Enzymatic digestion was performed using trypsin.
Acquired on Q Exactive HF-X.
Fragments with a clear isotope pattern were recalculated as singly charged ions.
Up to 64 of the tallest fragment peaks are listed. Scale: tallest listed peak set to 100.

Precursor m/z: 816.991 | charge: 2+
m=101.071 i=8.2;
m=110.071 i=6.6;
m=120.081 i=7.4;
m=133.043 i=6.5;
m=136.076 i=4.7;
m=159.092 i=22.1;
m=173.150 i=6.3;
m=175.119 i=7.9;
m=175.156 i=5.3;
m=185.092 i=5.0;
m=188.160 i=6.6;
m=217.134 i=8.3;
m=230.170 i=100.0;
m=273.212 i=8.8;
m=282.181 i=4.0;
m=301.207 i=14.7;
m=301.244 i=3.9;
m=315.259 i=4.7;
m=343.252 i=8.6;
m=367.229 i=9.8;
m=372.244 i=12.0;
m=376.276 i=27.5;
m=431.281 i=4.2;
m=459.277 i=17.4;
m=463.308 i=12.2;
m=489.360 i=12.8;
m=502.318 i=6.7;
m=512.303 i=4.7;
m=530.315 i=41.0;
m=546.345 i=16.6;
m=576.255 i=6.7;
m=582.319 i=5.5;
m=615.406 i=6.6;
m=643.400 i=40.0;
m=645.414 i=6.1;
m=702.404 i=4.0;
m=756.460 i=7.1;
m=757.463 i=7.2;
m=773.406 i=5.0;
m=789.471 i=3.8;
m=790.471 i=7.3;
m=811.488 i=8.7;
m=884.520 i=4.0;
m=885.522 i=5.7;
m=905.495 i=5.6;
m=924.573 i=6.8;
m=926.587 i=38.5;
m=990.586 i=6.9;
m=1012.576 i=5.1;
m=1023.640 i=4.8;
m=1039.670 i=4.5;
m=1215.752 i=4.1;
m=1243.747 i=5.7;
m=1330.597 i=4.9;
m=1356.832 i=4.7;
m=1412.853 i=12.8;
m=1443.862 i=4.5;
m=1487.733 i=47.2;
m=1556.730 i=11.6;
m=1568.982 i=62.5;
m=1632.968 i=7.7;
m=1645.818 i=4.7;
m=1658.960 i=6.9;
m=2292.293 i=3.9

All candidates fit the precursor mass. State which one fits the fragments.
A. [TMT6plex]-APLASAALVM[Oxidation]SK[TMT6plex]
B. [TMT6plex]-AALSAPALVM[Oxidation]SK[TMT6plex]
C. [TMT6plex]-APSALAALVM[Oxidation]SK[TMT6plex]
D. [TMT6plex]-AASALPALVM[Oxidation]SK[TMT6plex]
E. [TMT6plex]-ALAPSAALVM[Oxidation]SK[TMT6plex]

[TMT6plex]-AASALPALVM[Oxidation]SK[TMT6plex], labeled D. Matched b and y fragment ions: 6 for A, 9 for B, 6 for C, 11 for D and 6 for E.

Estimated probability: 0.99
Matched peaks:
376.276	y1
463.308	y2
990.586	y7
301.207	b1
372.244	b2
459.277	b3
530.315	b4
643.400	b5
811.488	b7
924.573	b8
1023.640	b9
546.345	y3-CH4SO
645.414	y4-CH4SO
926.587	y7-CH4SO
1039.670	y8-CH4SO
512.303	b4-H2O
273.212	a1
431.281	a3
502.318	a4
615.406	a5
1632.968	precursor
282.181	int. ALP
230.170	whole tag